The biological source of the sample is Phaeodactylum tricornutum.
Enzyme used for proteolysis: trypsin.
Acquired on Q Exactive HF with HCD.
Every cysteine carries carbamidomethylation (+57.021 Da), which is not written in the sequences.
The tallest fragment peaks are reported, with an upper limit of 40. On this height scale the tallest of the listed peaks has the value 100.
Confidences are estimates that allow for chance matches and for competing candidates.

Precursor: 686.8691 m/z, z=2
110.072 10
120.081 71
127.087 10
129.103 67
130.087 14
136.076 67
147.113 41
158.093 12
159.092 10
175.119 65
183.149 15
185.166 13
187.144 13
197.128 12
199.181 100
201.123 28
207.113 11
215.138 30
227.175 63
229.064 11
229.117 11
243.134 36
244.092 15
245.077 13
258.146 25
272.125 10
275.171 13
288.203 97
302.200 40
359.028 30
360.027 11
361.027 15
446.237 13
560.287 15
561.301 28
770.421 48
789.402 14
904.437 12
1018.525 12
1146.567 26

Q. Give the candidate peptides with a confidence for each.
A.
* ILELDEVTGDIR (0.99)

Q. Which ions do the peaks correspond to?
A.
175.119,y1
288.203,y2
561.301,y5
789.402,y7
904.437,y8
1146.567,y10
227.175,b2
158.093,y1-NH3
199.181,a2
258.146,int VTG

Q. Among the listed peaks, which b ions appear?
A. b2.